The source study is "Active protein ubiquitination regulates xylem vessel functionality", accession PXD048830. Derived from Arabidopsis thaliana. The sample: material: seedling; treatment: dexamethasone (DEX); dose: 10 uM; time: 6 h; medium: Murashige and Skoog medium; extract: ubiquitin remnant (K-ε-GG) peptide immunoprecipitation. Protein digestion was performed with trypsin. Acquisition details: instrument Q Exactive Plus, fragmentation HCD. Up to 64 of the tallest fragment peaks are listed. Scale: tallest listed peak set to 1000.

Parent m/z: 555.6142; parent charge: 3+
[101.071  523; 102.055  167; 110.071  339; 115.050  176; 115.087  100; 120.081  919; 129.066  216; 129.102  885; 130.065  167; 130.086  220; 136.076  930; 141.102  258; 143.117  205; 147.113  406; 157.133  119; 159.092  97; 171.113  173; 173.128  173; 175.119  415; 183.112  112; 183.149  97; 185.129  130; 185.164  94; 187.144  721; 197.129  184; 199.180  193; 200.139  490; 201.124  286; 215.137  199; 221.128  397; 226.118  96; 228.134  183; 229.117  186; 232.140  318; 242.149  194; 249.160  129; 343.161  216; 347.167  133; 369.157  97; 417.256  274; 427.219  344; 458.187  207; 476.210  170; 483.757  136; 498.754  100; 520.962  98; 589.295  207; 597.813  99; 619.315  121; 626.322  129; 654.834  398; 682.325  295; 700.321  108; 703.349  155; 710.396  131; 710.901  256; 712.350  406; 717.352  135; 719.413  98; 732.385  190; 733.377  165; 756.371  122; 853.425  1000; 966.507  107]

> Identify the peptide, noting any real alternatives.
GALDGGLDIPHSDK(gg)R (prob. 99%)

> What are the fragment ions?
101.071  a2
110.071  immonium H
129.066  b2
175.119  y1
228.134  internal GGL
242.149  b3
343.161  internal LDGG
417.256  y2
427.219  y6^2
483.757  y7^2
589.295  y9-NH3^2
597.813  y9^2
619.315  y4
626.322  y10^2
654.834  y11^2
703.349  y12-H2O^2
712.350  y12^2
756.371  y5
853.425  y6
966.507  y7

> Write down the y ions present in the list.
y1, y2, y4, y5, y6, y7, y9, y10, y11 and y12.

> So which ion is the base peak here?
m/z 853.425 is y6: the last 6 residues (PHSDKR), charge 1+.

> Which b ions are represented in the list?
b2 and b3.

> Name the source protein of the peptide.
Large ribosomal subunit protein uL18z (RPL5A, Q8LBI1), residues 164 to 178 (not unique: other genes encoding it, 5).